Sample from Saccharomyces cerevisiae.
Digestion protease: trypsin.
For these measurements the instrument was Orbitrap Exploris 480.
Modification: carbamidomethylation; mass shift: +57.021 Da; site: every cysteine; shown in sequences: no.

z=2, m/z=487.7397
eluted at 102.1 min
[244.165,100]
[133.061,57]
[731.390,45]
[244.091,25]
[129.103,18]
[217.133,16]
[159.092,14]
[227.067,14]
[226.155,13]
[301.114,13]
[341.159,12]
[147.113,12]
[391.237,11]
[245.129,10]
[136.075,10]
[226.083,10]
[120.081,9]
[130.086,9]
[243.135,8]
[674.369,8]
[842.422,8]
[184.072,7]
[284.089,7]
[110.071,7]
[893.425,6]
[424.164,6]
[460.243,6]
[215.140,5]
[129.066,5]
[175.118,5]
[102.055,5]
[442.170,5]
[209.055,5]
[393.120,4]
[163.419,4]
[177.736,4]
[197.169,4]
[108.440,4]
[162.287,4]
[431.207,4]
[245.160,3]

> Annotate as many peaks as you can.
147.113 y1 +K, 244.165 y2 +P, 391.237 y3 +F, 674.369 y5 +WP, 731.390 y6 +G, 244.091 b2 +DQ, 301.114 b3 +G, 129.103 y1-H2O, 130.086 y1-NH3, 226.155 y2-H2O, 842.422 y7-NH3, 226.083 b2-H2O, 227.067 b2-NH3, 284.089 b3-NH3, 217.133 PF-CO internal, 245.129 PF internal, 341.159 GWP internal, 431.207 WPF internal, 120.081 imm. F, 159.092 imm. W

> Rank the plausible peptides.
{"DQGWPFPK": "99%"}

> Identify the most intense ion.
That's y2 at m/z 244.165, in other words the last 2 residues (PK), charge 1+.

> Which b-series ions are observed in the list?
b2 and b3.